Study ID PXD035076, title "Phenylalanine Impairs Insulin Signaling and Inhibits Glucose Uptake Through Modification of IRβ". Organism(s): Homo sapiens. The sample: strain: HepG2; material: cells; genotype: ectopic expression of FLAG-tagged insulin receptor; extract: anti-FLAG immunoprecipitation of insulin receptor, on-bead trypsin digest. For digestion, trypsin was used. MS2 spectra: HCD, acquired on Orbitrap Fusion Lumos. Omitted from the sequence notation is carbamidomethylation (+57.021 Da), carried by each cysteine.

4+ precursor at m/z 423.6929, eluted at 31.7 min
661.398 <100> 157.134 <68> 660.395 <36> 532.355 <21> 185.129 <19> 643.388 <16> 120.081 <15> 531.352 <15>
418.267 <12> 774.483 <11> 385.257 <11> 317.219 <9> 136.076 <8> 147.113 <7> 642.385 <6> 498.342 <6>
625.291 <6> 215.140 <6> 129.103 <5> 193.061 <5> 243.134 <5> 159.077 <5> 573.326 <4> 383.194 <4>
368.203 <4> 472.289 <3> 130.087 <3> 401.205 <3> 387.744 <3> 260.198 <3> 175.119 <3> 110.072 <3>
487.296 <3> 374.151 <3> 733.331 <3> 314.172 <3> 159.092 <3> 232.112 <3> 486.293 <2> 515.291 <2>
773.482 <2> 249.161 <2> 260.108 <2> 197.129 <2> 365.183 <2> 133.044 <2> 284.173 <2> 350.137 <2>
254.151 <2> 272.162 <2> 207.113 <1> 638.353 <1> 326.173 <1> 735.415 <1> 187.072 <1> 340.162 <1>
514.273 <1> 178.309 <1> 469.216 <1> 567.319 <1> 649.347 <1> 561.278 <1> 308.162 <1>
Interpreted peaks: 147.113: y1; 284.173: y2; 649.347: y5; 469.216: y7++; 260.108: b2; 374.151: b3; 129.103: y1-H2O; 130.087: y1-NH3; 133.044: a1; 232.112: a2; 110.072: H immonium; 120.081: F immonium
Candidate sequences:
1. CVNFSFCQDLHHK (0.90)
Mods: only the fixed ones
Molecular formula: C73H106N22O21S2
Monoisotopic mass: 1690.7344 Da
Precursor mass error: +4.8 ppm
Explained intensity: 10%
Backbone bonds with an ion: 6 of 12
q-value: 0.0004
Taxon: Homo sapiens
Observed mass: 1690.742 Da
Order not shown by the fragments: C1-V2, F4-F6, C7-Q8, D9-H11